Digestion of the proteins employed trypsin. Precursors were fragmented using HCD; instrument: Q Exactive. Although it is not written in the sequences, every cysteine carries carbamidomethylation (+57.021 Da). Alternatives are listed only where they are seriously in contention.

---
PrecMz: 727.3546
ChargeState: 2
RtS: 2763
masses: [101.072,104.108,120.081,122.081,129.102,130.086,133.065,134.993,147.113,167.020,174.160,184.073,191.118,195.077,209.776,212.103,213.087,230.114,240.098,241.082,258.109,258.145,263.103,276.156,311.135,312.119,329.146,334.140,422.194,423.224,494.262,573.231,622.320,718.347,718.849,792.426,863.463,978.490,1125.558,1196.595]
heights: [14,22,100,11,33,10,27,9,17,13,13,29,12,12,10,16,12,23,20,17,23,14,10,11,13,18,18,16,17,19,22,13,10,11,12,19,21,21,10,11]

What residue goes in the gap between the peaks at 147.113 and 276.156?
Observed 129.043, residue mass 129.043, matched to glutamate (E).

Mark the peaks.
a1 (101.072); F immonium (120.081); y1-H2O (129.102); y1-NH3 (130.086); y1 (147.113); a2 (230.114); b2-H2O (240.098); b2-NH3 (241.082); b2 (258.109); y2-H2O (258.145); internal FD (263.103); y2 (276.156); b3-H2O (311.135); b3-NH3 (312.119); b3 (329.146); internal AFD (334.140); y3 (423.224); y4 (494.262); b5-H2O (573.231); y5 (622.320); precursor-H2O²⁺ (718.347); precursor-H2O²⁺+i (718.849); y7 (792.426); y8 (863.463); y9 (978.490); y10 (1125.558); y11 (1196.595)

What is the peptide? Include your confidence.
QEAFDAGLQAFEK, 99%

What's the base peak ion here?
The signal at m/z 120.081 corresponds to F immonium, namely the immonium ion of phenylalanine.

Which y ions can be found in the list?
y1, y2, y3, y4, y5, y7, y8, y9, y10 and y11.

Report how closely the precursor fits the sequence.
Error in ppm: +4.2 (calculated m/z 727.3515).

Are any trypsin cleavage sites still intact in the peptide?
It has none.